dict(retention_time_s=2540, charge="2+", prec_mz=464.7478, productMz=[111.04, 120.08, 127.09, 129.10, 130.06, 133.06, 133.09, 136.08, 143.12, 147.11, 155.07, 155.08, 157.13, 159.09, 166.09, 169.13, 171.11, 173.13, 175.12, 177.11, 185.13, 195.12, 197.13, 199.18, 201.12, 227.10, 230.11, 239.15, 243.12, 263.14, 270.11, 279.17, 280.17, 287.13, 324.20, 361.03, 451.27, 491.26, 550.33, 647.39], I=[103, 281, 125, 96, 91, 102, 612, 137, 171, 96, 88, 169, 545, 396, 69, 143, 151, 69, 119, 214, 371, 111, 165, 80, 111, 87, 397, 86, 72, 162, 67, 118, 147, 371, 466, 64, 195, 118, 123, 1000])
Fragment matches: 133.06 is y1 +N; 230.11 is y2 +P; 287.13 is y3 +G; 185.13 is b2 +AL; 270.11 is y3-NH3; 157.13 is a2; 159.09 is W immonium
Best match: ALWTGLGPN
How sure: highly likely, 95%
Elemental formula: C43H65N11O12; Calculated mass: 927.4814 Da; Mass error: -0.4 ppm; Bonds covered: 4 of 8; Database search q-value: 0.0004; Stretches of unproven order: A1-L2, W3-L6

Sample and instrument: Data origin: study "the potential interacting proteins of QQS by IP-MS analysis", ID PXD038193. Sample from Arabidopsis thaliana. Experimental condition: material: anthers; time: flower stage 12-15; genotype: QQS overexpression (35S:QQS-GFP); extract: anti-GFP immunoprecipitation. Digested with trypsin. Spectra were acquired by HCD fragmentation; the instrument was LTQ.